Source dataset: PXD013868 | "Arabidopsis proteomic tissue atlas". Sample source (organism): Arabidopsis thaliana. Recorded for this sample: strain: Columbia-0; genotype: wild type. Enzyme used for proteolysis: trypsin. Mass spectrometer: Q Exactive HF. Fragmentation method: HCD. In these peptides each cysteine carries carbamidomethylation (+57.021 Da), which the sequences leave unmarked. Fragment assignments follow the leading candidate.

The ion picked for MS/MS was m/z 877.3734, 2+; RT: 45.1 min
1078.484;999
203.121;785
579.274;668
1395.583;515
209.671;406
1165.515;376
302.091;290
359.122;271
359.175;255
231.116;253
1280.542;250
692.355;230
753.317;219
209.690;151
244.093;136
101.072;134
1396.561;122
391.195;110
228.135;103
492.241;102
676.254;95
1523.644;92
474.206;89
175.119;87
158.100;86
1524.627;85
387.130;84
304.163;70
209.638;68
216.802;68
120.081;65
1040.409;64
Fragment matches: 175.119 (y(1)), 304.163 (y(2)), 391.195 (y(3)), 492.241 (y(4)), 579.274 (y(5)), 692.355 (y(6)), 1078.484 (y(9)), 1165.515 (y(10)), 1280.542 (y(11)), 1395.583 (y(12)), 1523.644 (y(13)), 231.116 (b(2)), 359.175 (b(3)), 474.206 (b(4)), 676.254 (b(6)), 753.317 (y(13)-H2O++), 203.121 (a(2)), 228.135 (int VQ), 244.093 (int QD), 359.122 (int QDD), 101.072 (immonium Q)
Peptide: MVQDDSPCEISTSER
How sure: 0.99
Also possible: none
PTMs: only the fixed ones | Monoisotopic mass: 1752.7295 Da | Explained intensity: 80% | Bonds covered: 11 of 14 | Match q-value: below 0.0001 | Order not shown by the fragments: M1-V2, P7-E9